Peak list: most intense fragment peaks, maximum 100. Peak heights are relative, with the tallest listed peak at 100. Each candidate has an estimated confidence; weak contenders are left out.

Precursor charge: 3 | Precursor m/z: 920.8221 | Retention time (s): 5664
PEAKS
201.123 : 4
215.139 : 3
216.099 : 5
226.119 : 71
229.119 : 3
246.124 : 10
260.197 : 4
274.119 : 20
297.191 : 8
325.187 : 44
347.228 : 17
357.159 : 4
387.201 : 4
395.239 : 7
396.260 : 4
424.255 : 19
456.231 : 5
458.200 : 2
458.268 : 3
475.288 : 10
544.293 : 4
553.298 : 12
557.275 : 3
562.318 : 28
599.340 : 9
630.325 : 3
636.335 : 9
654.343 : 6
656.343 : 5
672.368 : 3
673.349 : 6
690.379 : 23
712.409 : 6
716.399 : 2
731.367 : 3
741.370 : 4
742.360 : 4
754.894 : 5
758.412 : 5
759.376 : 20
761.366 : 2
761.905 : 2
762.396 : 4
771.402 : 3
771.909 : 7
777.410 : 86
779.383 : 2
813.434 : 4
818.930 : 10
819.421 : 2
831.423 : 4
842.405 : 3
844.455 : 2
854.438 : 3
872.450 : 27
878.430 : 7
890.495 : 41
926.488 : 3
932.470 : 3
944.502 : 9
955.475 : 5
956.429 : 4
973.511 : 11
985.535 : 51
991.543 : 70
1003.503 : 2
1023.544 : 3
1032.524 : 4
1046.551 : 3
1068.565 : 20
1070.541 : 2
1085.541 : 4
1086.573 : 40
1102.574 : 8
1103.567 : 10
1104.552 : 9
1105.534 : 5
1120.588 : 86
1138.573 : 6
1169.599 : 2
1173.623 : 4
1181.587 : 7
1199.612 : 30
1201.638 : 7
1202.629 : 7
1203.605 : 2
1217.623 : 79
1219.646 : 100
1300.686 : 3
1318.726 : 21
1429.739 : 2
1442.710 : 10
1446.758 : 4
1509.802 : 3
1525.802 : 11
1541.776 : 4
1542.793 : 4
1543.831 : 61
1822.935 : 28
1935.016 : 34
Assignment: SWLDKELITMPQVVETLSQSQSIK (confident)
Share of listed intensity explained: 79%; Backbone bonds with an ion: 19 of 23; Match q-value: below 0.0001; Protein: Glutamate synthase [NADH] (SMACR_02431, A0A8S8ZNE8); Location: 485-508; Organism: Sordaria macrospora; Residues whose order the peaks leave open: S1-W2, D4-K5, P11-Q12, I23-K24
Assigned peaks: {"260.20": "y2", "347.23": "y3", "475.29": "y4", "562.32": "y5", "690.38": "y6", "777.41": "y7", "890.50": "y8", "991.54": "y9", "1120.59": "y10", "1219.65": "y11", "1318.73": "y12", "1543.83": "y14", "274.12": "b2", "387.20": "b3", "630.33": "b5", "759.38": "b6", "872.45": "b7", "985.54": "b8", "1086.57": "b9", "1217.62": "b10", "771.40": "b13++", "458.27": "y4-NH3", "672.37": "y6-H2O", "673.35": "y6-NH3", "1102.57": "y10-H2O", "1103.57": "y10-NH3", "1201.64": "y11-H2O", "1202.63": "y11-NH3", "1429.74": "y13-NH3", "1525.80": "y14-H2O", "854.44": "b7-H2O", "1068.57": "b9-H2O", "1199.61": "b10-H2O", "762.40": "b13-H2O++", "246.12": "a2", "731.37": "a6", "844.46": "a7", "201.12": "int(LS)", "215.14": "int(IT)", "216.10": "int(SQ)", "226.12": "int(PQ)", "229.12": "int(LD)", "325.19": "int(PQV)", "357.16": "int(MPQ)", "424.26": "int(PQVV)", "456.23": "int(MPQV)", "553.30": "int(PQVVE)", "654.34": "int(PQVVET)"}

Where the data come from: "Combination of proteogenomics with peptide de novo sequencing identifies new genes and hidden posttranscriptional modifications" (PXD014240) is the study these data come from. In terms of species, the sample is from Sordaria macrospora. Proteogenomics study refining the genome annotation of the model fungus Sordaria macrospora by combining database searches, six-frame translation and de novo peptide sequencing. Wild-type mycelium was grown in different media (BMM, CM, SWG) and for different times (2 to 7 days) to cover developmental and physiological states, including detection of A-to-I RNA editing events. Sample details: strain: R19027 (wild type); genotype: wild type; genome: PRJNA391581; material: mycelium; time: 7 days; medium: BMM liquid medium; method: trypsin digestion, pH 8. Digestion protease: trypsin.